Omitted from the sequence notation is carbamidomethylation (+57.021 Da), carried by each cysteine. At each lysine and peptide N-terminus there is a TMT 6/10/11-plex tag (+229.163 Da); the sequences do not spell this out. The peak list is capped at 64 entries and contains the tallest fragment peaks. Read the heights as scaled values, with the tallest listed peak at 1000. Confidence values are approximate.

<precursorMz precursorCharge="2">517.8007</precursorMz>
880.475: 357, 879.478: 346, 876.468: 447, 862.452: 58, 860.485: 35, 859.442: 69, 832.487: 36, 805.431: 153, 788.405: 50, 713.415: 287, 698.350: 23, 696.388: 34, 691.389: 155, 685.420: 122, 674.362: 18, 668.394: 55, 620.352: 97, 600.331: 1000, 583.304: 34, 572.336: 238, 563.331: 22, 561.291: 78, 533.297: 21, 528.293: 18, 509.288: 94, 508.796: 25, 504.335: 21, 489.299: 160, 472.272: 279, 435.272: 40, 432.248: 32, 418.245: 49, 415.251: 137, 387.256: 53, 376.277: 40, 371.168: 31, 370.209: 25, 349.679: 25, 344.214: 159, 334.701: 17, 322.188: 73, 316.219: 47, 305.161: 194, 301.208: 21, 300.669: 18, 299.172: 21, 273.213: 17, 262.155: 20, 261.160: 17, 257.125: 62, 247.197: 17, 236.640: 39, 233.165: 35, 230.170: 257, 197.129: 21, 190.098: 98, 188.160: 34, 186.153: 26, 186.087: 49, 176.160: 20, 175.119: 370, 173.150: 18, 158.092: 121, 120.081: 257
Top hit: NAGQIFR (99%)
Mods: only the fixed ones
Chemical formula: C43[13C]4H76N13[15N]O12
Precursor error: -0.3 ppm
Intensity explained: 65%
Backbone bonds with an ion: 6 of 6
Protein match: Synaptojanin-1 (Synj1, Q62910)
Residues: 765-771
Protein's organism: Rattus norvegicus
Residues the ladder does not order: none
Fragment annotation: 120.081 -> imm(F); 158.092 -> y1-NH3; 175.119 -> y1; 186.087 -> internal GQ; 230.170 -> cleaved tag; 233.165 -> internal IF-CO; 257.125 -> internal AGQ; 261.160 -> internal IF; 299.172 -> internal GQI; 305.161 -> y2-NH3; 316.219 -> a1; 322.188 -> y2; 344.214 -> b1; 370.209 -> internal AGQI; 387.256 -> a2; 415.251 -> b2; 418.245 -> y3-NH3; 435.272 -> y3; 472.272 -> b3; 508.796 -> p-H2O 2+; 509.288 -> p-NH3 2+; 563.331 -> y4; 572.336 -> a4; 583.304 -> b4-NH3; 600.331 -> b4; 620.352 -> y5; 674.362 -> y6-NH3; 685.420 -> a5; 691.389 -> y6; 696.388 -> b5-NH3; 713.415 -> b5; 832.487 -> a6; 860.485 -> b6

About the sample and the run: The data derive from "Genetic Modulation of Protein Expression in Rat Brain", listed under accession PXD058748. The sample was taken from Rattus norvegicus. Experimental condition: material: whole brain. Enzyme: trypsin. Which instrument and fragmentation? Orbitrap Fusion and HCD.